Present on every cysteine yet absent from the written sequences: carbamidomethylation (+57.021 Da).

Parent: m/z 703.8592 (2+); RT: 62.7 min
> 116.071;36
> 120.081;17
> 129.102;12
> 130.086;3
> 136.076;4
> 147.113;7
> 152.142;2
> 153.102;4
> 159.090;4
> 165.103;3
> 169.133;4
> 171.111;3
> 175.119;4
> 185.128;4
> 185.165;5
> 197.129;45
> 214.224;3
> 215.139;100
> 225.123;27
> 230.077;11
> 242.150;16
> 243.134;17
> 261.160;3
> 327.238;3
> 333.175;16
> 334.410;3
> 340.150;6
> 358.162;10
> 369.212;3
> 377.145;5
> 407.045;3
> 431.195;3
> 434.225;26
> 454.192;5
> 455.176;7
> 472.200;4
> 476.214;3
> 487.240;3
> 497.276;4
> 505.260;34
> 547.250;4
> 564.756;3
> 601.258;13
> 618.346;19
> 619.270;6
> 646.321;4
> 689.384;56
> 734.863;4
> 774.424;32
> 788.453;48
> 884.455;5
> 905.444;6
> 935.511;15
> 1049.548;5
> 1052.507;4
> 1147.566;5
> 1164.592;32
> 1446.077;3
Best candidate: [+42.0106]-TVDNFVALATGEK, 0.40
Precursor neutral mass: 1405.704 Da
Peak identities:
- 215.139: a2
- 689.384: y7
- 788.453: y8
- 116.071: a1
- 505.260: y5
- 1164.592: y11
- 225.123: b2-H2O
- 434.225: y4
- 618.346: y6
- 243.134: b2
- 120.081: immonium F
- 333.175: y3
- 935.511: y9
- 601.258: b5-H2O
- 129.102: y1-H2O
- 230.077: DN internal
- 358.162: b3
- 147.113: y1
- 455.176: b4-NH3
- 340.150: b3-H2O
- 619.270: b5
- 377.145: DNF internal
- 454.192: b4-H2O
- 1049.548: y10
- 1147.566: y11-NH3
- 884.455: b8-H2O
- 185.128: AL internal
- 472.200: b4
- 171.111: VA internal
- 130.086: y1-NH3
- 476.214: VDNF internal

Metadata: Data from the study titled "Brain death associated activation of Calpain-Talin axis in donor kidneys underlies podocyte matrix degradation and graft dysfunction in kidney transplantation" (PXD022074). Species: Homo sapiens. Conditions of this sample: run type: fraction series; material: kidney cortex biopsy, pooled; fraction: gel slice 20. The digestion used trypsin. The mass spectrometer used for acquisition was Q Exactive HF.